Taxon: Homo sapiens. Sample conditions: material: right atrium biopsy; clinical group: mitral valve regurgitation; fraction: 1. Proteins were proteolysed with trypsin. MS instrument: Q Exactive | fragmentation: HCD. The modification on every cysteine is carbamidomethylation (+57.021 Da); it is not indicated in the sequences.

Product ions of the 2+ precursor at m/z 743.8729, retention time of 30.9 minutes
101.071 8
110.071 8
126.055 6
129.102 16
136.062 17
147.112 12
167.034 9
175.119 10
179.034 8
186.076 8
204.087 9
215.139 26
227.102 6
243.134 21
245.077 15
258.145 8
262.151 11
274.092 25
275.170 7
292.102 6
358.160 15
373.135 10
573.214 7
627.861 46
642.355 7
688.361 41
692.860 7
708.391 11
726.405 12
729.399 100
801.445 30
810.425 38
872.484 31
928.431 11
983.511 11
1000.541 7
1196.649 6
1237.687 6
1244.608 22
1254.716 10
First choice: IEDEQALGS[+27.9949]QLQK (high)
Modified residues: formylation on S9; Molecular formula: C62H103N17O25; Calculated mass: 1485.7311 Da; Precursor error: +0.1 ppm; Matched intensity: 40%; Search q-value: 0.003; Protein match: Myosin-7 (MYH7, P12883); Taxon: Homo sapiens; Precursor neutral mass: 1485.731 Da; Order not fixed by the main ion series: I1-E2, G8-L11
Annotated peaks: {"101.071": "imm Q", "129.102": "y1-H2O", "147.112": "y1", "215.139": "a2", "243.134": "b2", "258.145": "y2-NH3", "275.170": "y2", "358.160": "b3", "373.135": "int(DEQ)", "688.361": "y6", "801.445": "y7", "872.484": "y8", "983.511": "y9-NH3", "1000.541": "y9", "1244.608": "y11"}